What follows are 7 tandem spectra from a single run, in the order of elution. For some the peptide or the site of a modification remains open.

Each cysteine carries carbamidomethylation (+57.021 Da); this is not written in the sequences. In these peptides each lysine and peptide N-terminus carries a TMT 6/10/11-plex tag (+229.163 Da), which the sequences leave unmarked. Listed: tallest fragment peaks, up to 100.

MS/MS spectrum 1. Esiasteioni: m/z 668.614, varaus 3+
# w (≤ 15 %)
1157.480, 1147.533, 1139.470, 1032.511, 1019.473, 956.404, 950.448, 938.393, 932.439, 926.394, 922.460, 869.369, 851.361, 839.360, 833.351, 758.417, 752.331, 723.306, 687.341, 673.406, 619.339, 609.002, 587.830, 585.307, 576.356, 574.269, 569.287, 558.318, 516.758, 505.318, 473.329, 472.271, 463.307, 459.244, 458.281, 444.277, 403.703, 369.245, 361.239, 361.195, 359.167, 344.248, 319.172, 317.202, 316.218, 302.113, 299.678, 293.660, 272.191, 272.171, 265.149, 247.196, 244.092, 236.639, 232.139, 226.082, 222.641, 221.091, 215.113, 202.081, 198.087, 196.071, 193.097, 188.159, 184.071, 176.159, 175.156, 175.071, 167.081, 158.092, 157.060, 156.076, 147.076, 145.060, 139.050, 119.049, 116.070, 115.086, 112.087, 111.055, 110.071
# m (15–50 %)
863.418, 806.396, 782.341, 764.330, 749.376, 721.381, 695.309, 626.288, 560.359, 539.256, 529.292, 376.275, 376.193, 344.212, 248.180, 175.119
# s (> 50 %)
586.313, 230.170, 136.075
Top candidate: NQGGYGGSSSSS(+79.97)SYGSGR (90%) / NQGGYGGSSSS(+79.97)SSYGSGR (5%)
These differ only in where the modification sits.
Intensity explained: 64%; Cleavages seen: 14 of 17; Precursor neutral mass: 2002.820 Da; Order taken from the database: S9-S12
Peak assignments, taking the likeliest candidate: 175.12 = y1; 232.14 = y2; 319.17 = y3; 376.19 = y4; 539.26 = y5; 626.29 = y6; 344.21 = b1; 472.27 = b2; 529.29 = b3; 586.31 = b4; 749.38 = b5; 806.40 = b6; 863.42 = b7; 950.45 = b8; 158.09 = y1-NH3; 215.11 = y2-NH3; 359.17 = y4-NH3; 695.31 = y7-H3PO4; 782.34 = y8-H3PO4; 869.37 = y9-H3PO4; 956.40 = y10-H3PO4; 1157.48 = y13-H3PO4; 569.29 = b4-NH3; 932.44 = b8-H2O; 1019.47 = b9-H2O; 316.22 = a1; 444.28 = a2; 558.32 = a4; 721.38 = a5; 922.46 = a8; 145.06 = int GS; 147.08 = int SS-CO; 157.06 = int SS-H2O; 175.07 = int SS; 184.07 = int GGS-H2O; 193.10 = int GY-CO; 202.08 = int GGS; 221.09 = int GY; 112.09 = imm R-NH3; 136.08 = imm Y; 230.17 = cleaved tag

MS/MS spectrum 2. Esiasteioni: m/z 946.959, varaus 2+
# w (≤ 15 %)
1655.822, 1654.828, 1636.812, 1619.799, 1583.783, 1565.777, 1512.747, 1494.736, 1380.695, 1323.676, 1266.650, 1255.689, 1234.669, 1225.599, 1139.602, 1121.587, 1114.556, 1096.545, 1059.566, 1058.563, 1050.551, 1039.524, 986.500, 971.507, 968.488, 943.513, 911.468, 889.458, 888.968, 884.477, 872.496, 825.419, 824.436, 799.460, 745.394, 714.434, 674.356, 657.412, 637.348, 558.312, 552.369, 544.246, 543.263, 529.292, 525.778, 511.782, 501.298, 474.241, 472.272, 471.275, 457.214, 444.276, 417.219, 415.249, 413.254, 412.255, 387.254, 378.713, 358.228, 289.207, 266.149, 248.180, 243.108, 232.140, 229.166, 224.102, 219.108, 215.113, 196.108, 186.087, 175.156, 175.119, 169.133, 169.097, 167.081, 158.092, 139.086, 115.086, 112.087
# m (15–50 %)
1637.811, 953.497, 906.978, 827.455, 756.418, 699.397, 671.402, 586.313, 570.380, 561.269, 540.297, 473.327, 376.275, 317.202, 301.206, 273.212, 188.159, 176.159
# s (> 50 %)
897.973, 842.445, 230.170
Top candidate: AGGGGGLGAGS(+79.97)PALSGGQGR (99%)
Intensity explained: 59%; Cleavages seen: 18 of 19; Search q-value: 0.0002; Precursor neutral mass: 1891.903 Da; Order taken from the database: G17-Q18
Peak assignments: 175.12 = y1; 232.14 = y2; 417.22 = y4; 474.24 = y5; 561.27 = y6; 674.36 = y7; 745.39 = y8; 842.45 = y9; 301.21 = b1; 358.23 = b2; 415.25 = b3; 472.27 = b4; 529.29 = b5; 586.31 = b6; 699.40 = b7; 756.42 = b8; 827.46 = b9; 884.48 = b10; 158.09 = y1-NH3; 215.11 = y2-NH3; 457.21 = y5-NH3; 543.26 = y6-H2O; 544.25 = y6-NH3; 824.44 = y9-H2O; 825.42 = y9-NH3; 911.47 = y10-H3PO4; 968.49 = y11-H3PO4; 1039.52 = y12-H3PO4; 1096.55 = y13-H3PO4; 1266.65 = y15-H3PO4; 1323.68 = y16-H3PO4; 1380.70 = y17-H3PO4; 1494.74 = y19-H3PO4; 953.50 = b11-H3PO4; 1050.55 = b12-H3PO4; 1121.59 = b13-H3PO4; 1234.67 = b14-H3PO4; 273.21 = a1; 387.25 = a3; 444.28 = a4; 501.30 = a5; 671.40 = a7; 799.46 = a9; 897.97 = prec-H3PO4 2+; 169.10 = int PA; 186.09 = int GQ; 243.11 = int GGQ; 112.09 = imm R-NH3; 230.17 = cleaved tag

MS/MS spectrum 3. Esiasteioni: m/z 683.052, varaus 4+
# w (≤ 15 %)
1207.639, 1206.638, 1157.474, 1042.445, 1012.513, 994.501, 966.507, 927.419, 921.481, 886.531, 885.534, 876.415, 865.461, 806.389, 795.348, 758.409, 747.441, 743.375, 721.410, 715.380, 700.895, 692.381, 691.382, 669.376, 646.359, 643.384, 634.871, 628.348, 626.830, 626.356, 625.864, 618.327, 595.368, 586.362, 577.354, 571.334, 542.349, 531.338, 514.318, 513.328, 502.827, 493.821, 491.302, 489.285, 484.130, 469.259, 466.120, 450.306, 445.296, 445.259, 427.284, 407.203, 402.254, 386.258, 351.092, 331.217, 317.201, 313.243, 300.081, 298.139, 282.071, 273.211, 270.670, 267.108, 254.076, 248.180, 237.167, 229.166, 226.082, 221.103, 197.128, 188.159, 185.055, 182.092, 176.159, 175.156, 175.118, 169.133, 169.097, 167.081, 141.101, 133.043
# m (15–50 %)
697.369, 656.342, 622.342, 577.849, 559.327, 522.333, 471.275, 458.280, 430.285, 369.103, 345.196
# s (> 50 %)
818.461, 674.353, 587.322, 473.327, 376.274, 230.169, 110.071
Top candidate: DLESCS(+79.97)DDDNQGSKS(+79.97)PK (95%)
Intensity explained: 50%; Cleavages seen: 6 of 16; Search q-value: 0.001; Precursor neutral mass: 2728.179 Da; Order taken from the database: C5-S15
Peak assignments: 376.27 = y1; 473.33 = y2; 237.17 = y2 2+; 345.20 = b1; 458.28 = b2; 587.32 = b3; 674.35 = b4; 542.35 = y3-H3PO4; 450.31 = y4-H3PO4 2+; 493.82 = y5-H3PO4 2+; 522.33 = y6-H3PO4 2+; 586.36 = y7-H3PO4 2+; 643.38 = y8-H3PO4 2+; 700.90 = y9-H3PO4 2+; 758.41 = y10-H3PO4 2+; 656.34 = b4-H2O; 317.20 = a1; 430.29 = a2; 559.33 = a3; 646.36 = a4; 427.28 = int SK-H2O; 445.30 = int SK; 133.04 = imm C(cam); 230.17 = cleaved tag

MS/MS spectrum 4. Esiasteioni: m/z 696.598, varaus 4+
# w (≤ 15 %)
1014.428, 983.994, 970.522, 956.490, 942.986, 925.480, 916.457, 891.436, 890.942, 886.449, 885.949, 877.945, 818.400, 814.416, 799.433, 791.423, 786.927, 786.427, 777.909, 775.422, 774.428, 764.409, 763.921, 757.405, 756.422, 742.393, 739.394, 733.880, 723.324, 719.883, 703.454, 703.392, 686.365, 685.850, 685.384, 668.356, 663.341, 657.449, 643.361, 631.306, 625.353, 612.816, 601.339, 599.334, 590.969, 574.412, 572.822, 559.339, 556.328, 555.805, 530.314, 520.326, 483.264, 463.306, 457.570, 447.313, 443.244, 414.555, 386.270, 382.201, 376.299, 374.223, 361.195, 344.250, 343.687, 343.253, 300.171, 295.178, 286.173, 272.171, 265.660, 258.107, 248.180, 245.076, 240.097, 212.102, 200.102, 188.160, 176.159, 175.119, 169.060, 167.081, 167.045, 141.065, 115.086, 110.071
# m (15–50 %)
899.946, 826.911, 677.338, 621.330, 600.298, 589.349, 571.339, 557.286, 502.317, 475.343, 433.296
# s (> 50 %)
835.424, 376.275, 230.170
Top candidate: RQAQQERDELADEIANSS(+79.97)GK (75%) / RQAQQERDELADEIANS(+79.97)SGK (25%)
These differ only in where the modification sits.
Precursor neutral mass: 2782.363 Da
Peak assignments, taking the likeliest candidate: 376.28 = y1; 433.30 = y2; 600.30 = y3; 386.27 = b1; 970.52 = b6; 621.33 = b8 2+; 414.56 = b8 3+; 685.85 = b9 2+; 457.57 = b9 3+; 742.39 = b10 2+; 777.91 = b11 2+; 835.42 = b12 2+; 557.29 = b12 3+; 899.95 = b13 2+; 956.49 = b14 2+; 502.32 = y3-H3PO4; 589.35 = y4-H3PO4; 295.18 = y4-H3PO4 2+; 703.39 = y5-H3PO4; 774.43 = y6-H3PO4; 612.82 = b8-NH3 2+; 677.34 = b9-NH3 2+; 733.88 = b10-NH3 2+; 826.91 = b12-NH3 2+; 890.94 = b13-H2O 2+; 891.44 = b13-NH3 2+; 200.10 = int QA; 240.10 = int QE-H2O; 245.08 = int DE; 258.11 = int QE; 230.17 = cleaved tag

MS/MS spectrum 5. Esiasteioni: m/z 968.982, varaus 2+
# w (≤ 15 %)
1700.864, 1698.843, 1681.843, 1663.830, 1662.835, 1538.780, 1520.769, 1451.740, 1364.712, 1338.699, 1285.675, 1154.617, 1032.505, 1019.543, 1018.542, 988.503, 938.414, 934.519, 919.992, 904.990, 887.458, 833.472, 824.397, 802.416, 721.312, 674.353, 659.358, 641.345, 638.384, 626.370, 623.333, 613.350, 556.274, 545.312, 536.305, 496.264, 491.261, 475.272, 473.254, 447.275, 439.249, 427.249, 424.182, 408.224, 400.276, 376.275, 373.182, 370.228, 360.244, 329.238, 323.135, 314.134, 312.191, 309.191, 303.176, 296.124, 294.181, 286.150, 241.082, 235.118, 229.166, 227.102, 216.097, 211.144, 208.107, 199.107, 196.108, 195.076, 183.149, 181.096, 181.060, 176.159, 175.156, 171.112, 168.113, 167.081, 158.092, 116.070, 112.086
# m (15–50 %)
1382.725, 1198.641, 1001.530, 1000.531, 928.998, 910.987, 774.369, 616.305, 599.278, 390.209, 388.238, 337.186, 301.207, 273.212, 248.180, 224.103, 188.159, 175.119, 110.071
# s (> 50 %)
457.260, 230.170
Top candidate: ASS(+79.97)PSPLTIGTPESQR (95%)
Intensity explained: 56%; Cleavages seen: 12 of 15; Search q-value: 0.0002; Precursor neutral mass: 1935.949 Da; Order taken from the database: P6-L7, G10-T11, P12-E13
Peak assignments: 175.12 = y1; 303.18 = y2; 390.21 = y3; 616.31 = y5; 774.37 = y7; 887.46 = y8; 988.50 = y9; 1198.64 = y11; 1285.68 = y12; 1382.73 = y13; 301.21 = b1; 388.24 = b2; 158.09 = y1-NH3; 286.15 = y2-NH3; 373.18 = y3-NH3; 599.28 = y5-NH3; 1364.71 = y13-H2O; 1451.74 = y14-H3PO4; 1538.78 = y15-H3PO4; 370.23 = b2-H2O; 457.26 = b3-H3PO4; 641.35 = b5-H3PO4; 721.31 = b5-H2O; 273.21 = a1; 360.24 = a2; 919.99 = prec-H3PO4 2+; 171.11 = int IG; 181.10 = int TP-H2O; 183.15 = int PL-CO; 199.11 = int TP; 211.14 = int PL; 216.10 = int SQ; 227.10 = int PE; 294.18 = int PLT-H2O; 296.12 = int PES-H2O; 312.19 = int PLT; 314.13 = int PES; 112.09 = imm R-NH3; 230.17 = cleaved tag

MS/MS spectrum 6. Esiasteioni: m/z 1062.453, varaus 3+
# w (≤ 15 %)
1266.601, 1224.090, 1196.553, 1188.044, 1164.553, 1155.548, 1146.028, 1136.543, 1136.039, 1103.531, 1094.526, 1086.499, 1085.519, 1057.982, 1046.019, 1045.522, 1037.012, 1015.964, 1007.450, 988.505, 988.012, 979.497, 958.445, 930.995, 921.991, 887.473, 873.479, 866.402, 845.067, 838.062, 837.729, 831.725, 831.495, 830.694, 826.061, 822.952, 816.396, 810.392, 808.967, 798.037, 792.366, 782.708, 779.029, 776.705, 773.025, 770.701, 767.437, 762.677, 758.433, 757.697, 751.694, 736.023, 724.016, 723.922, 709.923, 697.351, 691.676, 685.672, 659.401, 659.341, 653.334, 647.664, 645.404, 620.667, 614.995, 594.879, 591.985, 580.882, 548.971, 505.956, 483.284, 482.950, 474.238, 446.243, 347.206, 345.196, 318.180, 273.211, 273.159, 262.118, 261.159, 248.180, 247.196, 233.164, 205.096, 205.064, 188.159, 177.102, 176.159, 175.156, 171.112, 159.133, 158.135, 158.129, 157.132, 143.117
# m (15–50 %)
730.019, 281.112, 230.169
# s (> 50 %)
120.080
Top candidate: DEKKEES(+79.97)EES(+79.97)DDDM(+15.99)GFGLFD (99%)
Intensity explained: 42%; Cleavages seen: 7 of 19; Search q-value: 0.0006; Precursor neutral mass: 3184.337 Da; Order taken from the database: S7-L18, F19-D20
Peak assignments: 281.11 = y2; 345.20 = b1; 474.24 = b2; 831.50 = b3; 594.88 = b4 2+; 659.40 = b5 2+; 723.92 = b6 2+; 758.43 = b7-H3PO4 2+; 822.95 = b8-H3PO4 2+; 887.47 = b9-H3PO4 2+; 446.24 = a2; 262.12 = int GFG; 318.18 = int FGL; 120.08 = imm F; 230.17 = cleaved tag

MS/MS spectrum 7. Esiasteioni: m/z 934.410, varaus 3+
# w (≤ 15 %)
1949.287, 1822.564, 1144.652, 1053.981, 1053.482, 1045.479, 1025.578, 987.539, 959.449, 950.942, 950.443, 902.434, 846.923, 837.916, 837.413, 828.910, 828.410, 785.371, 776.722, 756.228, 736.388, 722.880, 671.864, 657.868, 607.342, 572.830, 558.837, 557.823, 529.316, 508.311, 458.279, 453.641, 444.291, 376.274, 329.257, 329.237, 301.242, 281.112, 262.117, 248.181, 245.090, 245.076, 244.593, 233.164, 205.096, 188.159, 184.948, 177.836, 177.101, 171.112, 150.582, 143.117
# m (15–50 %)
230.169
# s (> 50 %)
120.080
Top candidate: VEAKEES(+79.97)EESDEDMGFGLFD (99%)
Intensity explained: 74%; Cleavages seen: 7 of 19; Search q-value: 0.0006; Precursor neutral mass: 2800.208 Da; Order taken from the database: K4-E5, S7-E9, S10-L18, F19-D20
Peak assignments: 281.11 = y2; 329.24 = b1; 458.28 = b2; 529.32 = b3; 508.31 = b5 2+; 1144.65 = b6; 572.83 = b6 2+; 785.37 = b9 2+; 607.34 = b7-H3PO4 2+; 671.86 = b8-H3PO4 2+; 736.39 = b9-H3PO4 2+; 837.41 = b11-H3PO4 2+; 959.45 = b13-H3PO4 2+; 1053.48 = b15-H3PO4 2+; 301.24 = a1; 143.12 = int GL-CO; 171.11 = int GL; 177.10 = int GF-CO; 205.10 = int GF; 245.08 = int DE; 262.12 = int GFG; 120.08 = imm F; 230.17 = cleaved tag; 837.92 = b11-H3PO4 2+ 13C; 1053.98 = b15-H3PO4 2+ 13C

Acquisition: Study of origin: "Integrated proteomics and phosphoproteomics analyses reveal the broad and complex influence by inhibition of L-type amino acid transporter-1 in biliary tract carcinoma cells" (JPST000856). The specimen is from Homo sapiens. Conditions of this sample: strain: KKU-213; material: biliary tract cancer cells; extract: IMAC phosphopeptide enrichment. Cleavage enzyme: trypsin. MS instrument: Q Exactive.